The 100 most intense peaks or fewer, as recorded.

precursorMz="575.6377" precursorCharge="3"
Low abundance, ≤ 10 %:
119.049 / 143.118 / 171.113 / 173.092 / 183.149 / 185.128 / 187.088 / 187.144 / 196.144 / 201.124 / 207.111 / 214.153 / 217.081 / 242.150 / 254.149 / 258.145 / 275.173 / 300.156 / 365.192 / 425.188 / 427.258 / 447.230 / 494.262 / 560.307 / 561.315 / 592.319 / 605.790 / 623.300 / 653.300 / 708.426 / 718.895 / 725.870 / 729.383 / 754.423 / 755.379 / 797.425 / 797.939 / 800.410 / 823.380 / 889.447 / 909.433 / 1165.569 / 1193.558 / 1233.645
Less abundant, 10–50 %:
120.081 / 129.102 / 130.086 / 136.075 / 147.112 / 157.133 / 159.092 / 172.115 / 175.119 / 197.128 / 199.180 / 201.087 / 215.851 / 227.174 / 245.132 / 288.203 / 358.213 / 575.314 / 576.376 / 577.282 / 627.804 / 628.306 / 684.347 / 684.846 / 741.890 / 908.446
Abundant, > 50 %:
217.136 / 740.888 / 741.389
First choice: no confident match
Precursor neutral mass: 1723.891 Da

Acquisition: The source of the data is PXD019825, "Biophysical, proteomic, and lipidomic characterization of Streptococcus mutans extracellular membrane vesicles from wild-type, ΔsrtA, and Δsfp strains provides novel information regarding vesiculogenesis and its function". Taxonomy: Streptococcus mutans serotype C. Streptococcus mutans wild type and deletion mutants of sortase A and the 4'-phosphopantetheinyl transferase Sfp were compared. These runs are the proteomes of cytoplasmic membrane preparations from each strain. The design tests how the gene deletions change the membrane proteome. The digesting enzyme was trypsin. Instrument used: Q Exactive HF.